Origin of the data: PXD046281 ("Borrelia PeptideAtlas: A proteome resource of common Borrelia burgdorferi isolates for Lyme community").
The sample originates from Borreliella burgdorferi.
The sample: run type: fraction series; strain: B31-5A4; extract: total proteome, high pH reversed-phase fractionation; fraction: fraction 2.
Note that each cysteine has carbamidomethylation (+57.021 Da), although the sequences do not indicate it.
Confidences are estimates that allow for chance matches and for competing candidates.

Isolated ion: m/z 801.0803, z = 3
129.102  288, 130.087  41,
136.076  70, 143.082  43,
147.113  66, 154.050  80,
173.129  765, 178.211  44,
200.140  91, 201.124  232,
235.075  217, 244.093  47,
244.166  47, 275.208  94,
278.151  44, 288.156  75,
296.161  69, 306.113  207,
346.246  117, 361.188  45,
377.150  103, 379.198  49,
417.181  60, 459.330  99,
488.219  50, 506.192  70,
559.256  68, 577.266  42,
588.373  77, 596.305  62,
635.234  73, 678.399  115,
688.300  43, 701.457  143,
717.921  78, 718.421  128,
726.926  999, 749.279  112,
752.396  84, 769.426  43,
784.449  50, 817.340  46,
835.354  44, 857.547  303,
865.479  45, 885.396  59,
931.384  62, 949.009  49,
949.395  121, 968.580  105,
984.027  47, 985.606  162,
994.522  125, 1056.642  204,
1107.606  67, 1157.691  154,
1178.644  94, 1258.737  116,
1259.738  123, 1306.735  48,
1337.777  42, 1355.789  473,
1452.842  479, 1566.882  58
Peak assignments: 147.113 = y1+, 275.208 = y2+, 346.246 = y3+, 459.330 = y4+, 588.373 = y5+, 701.457 = y6+, 857.547 = y8+, 985.606 = y9+, 1056.642 = y10+, 1157.691 = y11+, 1258.737 = y12+, 1355.789 = y13+, 678.399 = y13++, 1452.842 = y14+, 726.926 = y14++, 1566.882 = y15+, 984.027 = y19++, 201.124 = b2+, 288.156 = b3+, 577.266 = b6+, 835.354 = b8+, 949.395 = b9+, 129.102 = y1-H2O+, 130.087 = y1-NH3+, 968.580 = y9-NH3+, 1337.777 = y13-H2O+, 717.921 = y14-H2O++, 417.181 = b4-H2O+, 488.219 = b5-H2O+, 559.256 = b6-H2O+, 688.300 = b7-H2O+, 817.340 = b8-H2O+, 885.396 = b9-CH4SO+, 931.384 = b9-H2O+, 173.129 = a2+, 143.082 = int AA, 200.140 = int AK, 235.075 = int SM[Oxidation], 244.093 = int EN, 278.151 = int PPT-H2O, 296.161 = int PPT, 306.113 = int SM[Oxidation]A, 377.150 = int SM[Oxidation]AA, 596.305 = int PPTTAQ, 718.421 = y14-H2O++ iso1, 1259.738 = y12+ iso1
Rank 1: TVSM[Oxidation]AAEENPPTTAQGVLEIAKK (confident)
Modifications: oxidation on M4 | Monoisotopic mass: 2400.2206 Da | Error: -0.7 ppm | Explained intensity: 86% | Backbone bonds with an ion: 18 of 22 | Measured neutral mass: 2400.219 Da